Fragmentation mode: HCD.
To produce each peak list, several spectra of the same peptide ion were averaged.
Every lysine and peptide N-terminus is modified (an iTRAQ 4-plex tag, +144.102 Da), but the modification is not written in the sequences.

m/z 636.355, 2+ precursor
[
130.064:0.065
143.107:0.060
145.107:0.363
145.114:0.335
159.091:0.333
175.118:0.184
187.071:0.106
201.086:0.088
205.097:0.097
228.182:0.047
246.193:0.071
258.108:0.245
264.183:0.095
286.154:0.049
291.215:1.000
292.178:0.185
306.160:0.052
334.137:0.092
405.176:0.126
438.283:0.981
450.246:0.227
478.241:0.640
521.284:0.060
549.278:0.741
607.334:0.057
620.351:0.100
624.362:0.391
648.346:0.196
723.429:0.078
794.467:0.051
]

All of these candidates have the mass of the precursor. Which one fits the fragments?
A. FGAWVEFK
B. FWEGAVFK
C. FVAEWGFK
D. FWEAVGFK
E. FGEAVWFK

Candidate E. The b and y ions that match come to 3 for A, 5 for B, 3 for C, 5 for D and 9 for E.

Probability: 99%
Peak assignments: 145.107 (intact tag), 159.091 (W immonium), 187.071 (int GE), 201.086 (int EA), 258.108 (int GEA), 264.183 (a1), 286.154 (int VW), 291.215 (y1), 292.178 (b1), 438.283 (y2), 450.246 (a3), 478.241 (b3), 521.284 (a4), 549.278 (b4), 607.334 (y3-NH3), 620.351 (a5), 624.362 (y3), 648.346 (b5), 723.429 (y4), 794.467 (y5)